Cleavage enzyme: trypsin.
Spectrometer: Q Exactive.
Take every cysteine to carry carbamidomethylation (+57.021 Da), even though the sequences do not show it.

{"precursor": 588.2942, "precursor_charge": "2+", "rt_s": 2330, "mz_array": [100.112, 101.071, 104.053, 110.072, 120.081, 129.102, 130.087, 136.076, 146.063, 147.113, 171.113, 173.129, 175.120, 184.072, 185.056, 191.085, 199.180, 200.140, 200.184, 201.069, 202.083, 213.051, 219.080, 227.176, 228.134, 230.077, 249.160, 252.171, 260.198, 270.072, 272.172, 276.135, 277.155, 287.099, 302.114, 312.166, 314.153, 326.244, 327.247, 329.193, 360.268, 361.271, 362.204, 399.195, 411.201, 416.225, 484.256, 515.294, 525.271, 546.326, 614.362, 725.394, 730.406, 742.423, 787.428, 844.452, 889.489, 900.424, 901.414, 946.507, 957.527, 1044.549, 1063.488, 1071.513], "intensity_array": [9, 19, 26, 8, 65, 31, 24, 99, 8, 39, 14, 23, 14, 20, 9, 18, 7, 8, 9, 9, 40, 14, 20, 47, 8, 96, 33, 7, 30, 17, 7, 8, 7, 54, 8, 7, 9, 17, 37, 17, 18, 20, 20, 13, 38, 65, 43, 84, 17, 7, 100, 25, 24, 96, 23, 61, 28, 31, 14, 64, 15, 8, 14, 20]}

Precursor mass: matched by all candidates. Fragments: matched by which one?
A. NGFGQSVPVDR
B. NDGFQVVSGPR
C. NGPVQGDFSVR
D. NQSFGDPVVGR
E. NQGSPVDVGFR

Chosen: B (NDGFQVVSGPR). Ion matches (b and y): 1 for A, 11 for B, 2 for C, 1 for D and 1 for E.

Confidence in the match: 0.99
Peak labels: immonium Q = 101.07 | immonium F = 120.08 | y1 = 175.12 | int(QV-CO) = 200.14 | a2 = 202.08 | b2-NH3 = 213.05 | int(QV) = 228.13 | b2 = 230.08 | b3-NH3 = 270.07 | y2 = 272.17 | int(FQ) = 276.14 | b3 = 287.10 | y3-NH3 = 312.17 | y3 = 329.19 | y4-NH3 = 399.20 | y4 = 416.23 | y5 = 515.29 | y6 = 614.36 | y7-NH3 = 725.39 | y7 = 742.42 | y8 = 889.49 | y9 = 946.51